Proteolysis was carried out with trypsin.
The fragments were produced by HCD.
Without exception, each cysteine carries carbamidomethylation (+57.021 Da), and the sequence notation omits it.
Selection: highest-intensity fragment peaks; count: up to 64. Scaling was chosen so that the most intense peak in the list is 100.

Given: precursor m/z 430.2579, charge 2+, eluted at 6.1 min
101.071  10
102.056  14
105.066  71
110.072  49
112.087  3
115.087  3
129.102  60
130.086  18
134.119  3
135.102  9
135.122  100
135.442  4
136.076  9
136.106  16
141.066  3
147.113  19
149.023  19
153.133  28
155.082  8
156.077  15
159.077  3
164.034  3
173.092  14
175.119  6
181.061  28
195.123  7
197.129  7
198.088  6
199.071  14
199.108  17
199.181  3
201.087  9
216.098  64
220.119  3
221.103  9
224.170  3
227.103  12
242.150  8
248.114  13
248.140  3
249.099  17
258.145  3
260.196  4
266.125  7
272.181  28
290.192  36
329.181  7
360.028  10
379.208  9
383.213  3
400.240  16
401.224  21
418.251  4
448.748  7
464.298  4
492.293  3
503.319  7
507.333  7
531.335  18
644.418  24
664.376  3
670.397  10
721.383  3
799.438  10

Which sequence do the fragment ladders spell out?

A neutral mass of 858.501 Da follows from the precursor at m/z 430.2579 with charge 2+.

The y ladder begins at 19.018 (water plus a proton) and is read from the C-terminus:
y1 153.133: +134.115 = K(+6.02)
y2 290.192: +137.059 = H
y3 418.251: +128.059 = Q
y4 531.335: +113.084 = L/I
y5 644.418: +113.083 = L/I
Going from the last y ion to the whole peptide (MH+): 215.09 = a gap that could be N + T, or Q + S

b series, read from the N-terminus, beginning at a proton (1.007):
b2 216.098: +215.091 = a gap that could be N + T, or Q + S
b3 329.181: +113.083 = L/I

So far the sequence reads {215.091}LLQHK(+6.02), with masses in place of the unread parts. L stands for leucine or isoleucine, which have the same mass.

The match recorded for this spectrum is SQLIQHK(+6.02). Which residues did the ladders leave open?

215.091: SQ, 215.091 by calculation
Peptide mass: 858.502 Da (calculated).

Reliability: 99%
Peak annotations: 101.071 Imm-Q, 110.072 Imm-H, 135.122 y(1)-H2O, 136.106 y(1)-NH3, 153.133 y(1), 198.088 b(2)-H2O, 199.071 b(2)-NH3, 216.098 b(2), 272.181 y(2)-H2O, 290.192 y(2), 329.181 b(3), 379.208 internal IQH, 400.240 y(3)-H2O, 401.224 y(3)-NH3, 418.251 y(3), 492.293 internal LIQH, 531.335 y(4), 644.418 y(5)